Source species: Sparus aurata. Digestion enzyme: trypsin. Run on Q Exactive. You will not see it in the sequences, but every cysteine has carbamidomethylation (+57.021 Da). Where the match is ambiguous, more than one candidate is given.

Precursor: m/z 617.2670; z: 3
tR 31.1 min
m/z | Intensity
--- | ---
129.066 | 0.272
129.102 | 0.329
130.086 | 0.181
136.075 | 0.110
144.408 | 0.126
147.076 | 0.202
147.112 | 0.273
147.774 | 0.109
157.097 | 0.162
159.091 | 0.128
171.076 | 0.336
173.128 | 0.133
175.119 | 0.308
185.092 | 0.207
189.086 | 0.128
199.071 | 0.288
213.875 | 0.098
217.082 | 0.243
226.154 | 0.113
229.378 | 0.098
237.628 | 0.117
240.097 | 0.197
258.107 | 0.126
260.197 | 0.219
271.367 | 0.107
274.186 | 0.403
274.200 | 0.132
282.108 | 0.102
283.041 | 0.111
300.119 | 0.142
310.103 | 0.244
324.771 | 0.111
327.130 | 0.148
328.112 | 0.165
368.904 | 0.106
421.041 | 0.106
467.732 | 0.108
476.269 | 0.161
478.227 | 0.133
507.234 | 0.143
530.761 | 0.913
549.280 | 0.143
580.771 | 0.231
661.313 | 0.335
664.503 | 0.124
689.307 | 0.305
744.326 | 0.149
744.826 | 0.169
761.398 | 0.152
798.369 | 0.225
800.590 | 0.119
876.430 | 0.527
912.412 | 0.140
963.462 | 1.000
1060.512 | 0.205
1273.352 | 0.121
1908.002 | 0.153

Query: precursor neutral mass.
It is 1848.779 Da, since (m/z − 1.00728) × 3 gives that value.

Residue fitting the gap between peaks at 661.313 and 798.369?
Observed difference: 137.056. Matching residue: histidine (H). Residue mass: 137.059.

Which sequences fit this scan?
#1 ESEQSEFTNHEEEVR: 99%

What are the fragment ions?
175.119 y1, 274.186 y2, 661.313 y5, 798.369 y6, 912.412 y7, 507.234 y8^2, 580.771 y9^2, 217.082 b2, 744.326 y12-NH3^2, 199.071 b2-H2O, 328.112 b3-H2O, 189.086 a2, 744.826 y12-NH3^2+i

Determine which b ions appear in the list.
b2.